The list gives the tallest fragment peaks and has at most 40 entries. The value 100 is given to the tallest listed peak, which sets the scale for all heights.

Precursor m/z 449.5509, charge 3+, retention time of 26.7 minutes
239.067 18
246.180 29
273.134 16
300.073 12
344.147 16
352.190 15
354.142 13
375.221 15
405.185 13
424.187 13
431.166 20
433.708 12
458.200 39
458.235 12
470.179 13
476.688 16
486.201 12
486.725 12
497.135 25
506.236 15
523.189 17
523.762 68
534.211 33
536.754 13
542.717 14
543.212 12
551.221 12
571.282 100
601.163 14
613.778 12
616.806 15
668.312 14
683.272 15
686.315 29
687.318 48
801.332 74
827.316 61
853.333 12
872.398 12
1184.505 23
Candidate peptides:
1. NWDDLARDDVK: 90%
Formula: C57H87N17O21 | Error: +3.4 ppm | Explained intensity: 17% | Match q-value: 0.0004 | Taxon: Brucella abortus
Assigned peaks:
  523.76 y9²⁺
  246.18 y2
  273.13 a2
  352.19 y6²⁺
  616.81 y10²⁺
  542.72 b9-NH3²⁺

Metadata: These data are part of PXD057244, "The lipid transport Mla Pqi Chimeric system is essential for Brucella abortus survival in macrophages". The biological source of the sample is Brucella abortus. Recorded for this sample: material: cell lysate; extract: Strep-tag affinity pull-down of MpcA (MagStrep XT beads). The peptides come from proteins digested with trypsin. The mass spectrometer was timsTOF Pro.